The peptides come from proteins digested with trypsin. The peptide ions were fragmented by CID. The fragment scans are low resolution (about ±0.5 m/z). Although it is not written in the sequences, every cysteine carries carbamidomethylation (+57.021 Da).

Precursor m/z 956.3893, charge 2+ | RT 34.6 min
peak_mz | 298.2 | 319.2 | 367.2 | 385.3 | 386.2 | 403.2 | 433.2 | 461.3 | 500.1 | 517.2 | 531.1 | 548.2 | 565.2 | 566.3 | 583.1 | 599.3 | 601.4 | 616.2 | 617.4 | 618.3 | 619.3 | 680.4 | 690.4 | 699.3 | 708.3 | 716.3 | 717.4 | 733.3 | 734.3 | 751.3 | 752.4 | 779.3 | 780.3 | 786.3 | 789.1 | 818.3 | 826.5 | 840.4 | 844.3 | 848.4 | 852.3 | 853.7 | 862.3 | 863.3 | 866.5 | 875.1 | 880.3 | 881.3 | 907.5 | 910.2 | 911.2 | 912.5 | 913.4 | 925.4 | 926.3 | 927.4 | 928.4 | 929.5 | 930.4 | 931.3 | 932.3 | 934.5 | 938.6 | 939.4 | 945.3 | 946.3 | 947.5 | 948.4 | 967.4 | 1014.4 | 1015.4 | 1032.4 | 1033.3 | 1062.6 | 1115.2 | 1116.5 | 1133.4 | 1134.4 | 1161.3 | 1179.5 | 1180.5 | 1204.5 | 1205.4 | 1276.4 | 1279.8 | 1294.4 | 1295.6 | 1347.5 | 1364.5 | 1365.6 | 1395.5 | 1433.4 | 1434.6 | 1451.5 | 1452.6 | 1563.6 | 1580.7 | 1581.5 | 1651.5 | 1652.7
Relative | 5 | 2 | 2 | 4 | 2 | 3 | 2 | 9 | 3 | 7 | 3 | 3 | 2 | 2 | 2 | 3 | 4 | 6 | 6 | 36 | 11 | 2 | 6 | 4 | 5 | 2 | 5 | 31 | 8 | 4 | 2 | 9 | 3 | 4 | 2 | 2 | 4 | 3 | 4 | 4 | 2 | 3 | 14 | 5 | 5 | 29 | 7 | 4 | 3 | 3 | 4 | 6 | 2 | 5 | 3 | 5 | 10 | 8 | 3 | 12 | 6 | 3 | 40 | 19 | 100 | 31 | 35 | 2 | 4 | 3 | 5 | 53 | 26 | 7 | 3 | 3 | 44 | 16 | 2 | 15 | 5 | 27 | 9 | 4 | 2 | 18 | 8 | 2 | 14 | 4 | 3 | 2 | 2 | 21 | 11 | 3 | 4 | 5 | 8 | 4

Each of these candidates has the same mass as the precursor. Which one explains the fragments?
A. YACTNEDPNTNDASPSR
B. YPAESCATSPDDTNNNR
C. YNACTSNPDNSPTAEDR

B, YPAESCATSPDDTNNNR.

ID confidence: 0.99
Ions assigned:
y3: 403.2
a4: 433.2
b4: 461.3
y4: 517.2
b5: 548.2
y5: 618.3
y5 M+1: 619.3
b6: 708.3
y6-17: 716.3
y6: 733.3
y6 M+1: 734.3
a7: 751.3
b7: 779.3
b7 M+1: 780.3
y7: 848.4
b8-18: 862.3
b8-18 M+1: 863.3
y16^2: 875.1
b8: 880.3
b8 M+1: 881.3
y8-18: 927.4
y8-17: 928.4
y8: 945.3
y8 M+1: 946.3
prec-18^2: 947.5
b9: 967.4
y9-18: 1014.4
y9-17: 1015.4
y9: 1032.4
y9 M+1: 1033.3
y10-17: 1116.5
y10: 1133.4
y10 M+1: 1134.4
b11-18: 1161.3
b11: 1179.5
b11 M+1: 1180.5
y11: 1204.5
y11 M+1: 1205.4
b12-18: 1276.4
b12: 1294.4
b12 M+1: 1295.6
y12-17: 1347.5
y12: 1364.5
y12 M+1: 1365.6
b13: 1395.5
y13-17: 1434.6
y13: 1451.5
y13 M+1: 1452.6
y14-17: 1563.6
y14: 1580.7
y14 M+1: 1581.5